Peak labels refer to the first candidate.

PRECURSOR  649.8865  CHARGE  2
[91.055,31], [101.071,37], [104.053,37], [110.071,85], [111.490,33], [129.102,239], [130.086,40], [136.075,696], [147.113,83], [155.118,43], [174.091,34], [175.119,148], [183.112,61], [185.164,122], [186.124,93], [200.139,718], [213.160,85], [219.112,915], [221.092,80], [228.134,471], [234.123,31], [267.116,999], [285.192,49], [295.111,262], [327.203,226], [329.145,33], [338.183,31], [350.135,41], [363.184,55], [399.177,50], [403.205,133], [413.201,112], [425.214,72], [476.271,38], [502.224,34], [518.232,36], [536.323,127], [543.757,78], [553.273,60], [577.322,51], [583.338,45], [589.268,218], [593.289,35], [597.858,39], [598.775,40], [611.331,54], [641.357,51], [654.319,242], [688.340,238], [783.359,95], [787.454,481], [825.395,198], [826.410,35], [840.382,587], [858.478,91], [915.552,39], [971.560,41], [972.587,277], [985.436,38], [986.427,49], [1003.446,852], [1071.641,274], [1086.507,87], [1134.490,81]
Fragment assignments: 129.102: y1-H2O, 130.086: y1-NH3, 147.113: y1, 200.139: a2, 228.134: b2, 285.192: int VGK, 327.203: b3, 363.184: y3, 476.271: y4, 536.323: y10^2, 577.322: y5, 787.454: y7, 915.552: y8, 1071.641: y10
Putative peptide: NIVGKPLTLSEK
ID confidence: very strong
Runners-up: nothing close
PTMs: none
Calculated monoisotopic mass: 1297.7606 Da
Mass error: -1.6 ppm
Explained intensity: 27%
Cleavages seen: 8 of 11
Order not fixed by the main ion series: N1-I2, P6-L7, S10-E11
Looks chimeric with: YMYGETQSYR [z=2] - 175.119: y1, 295.111: b2, 338.183: y2, 425.214: y3, 553.273: y4, 654.319: y5, 783.359: y6, 840.382: y7, 1003.446: y8, 1134.490: y9

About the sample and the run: The material is from Maribacter sp. MAR_2009_72. Protease used: trypsin. Acquisition: HCD on Q Exactive HF.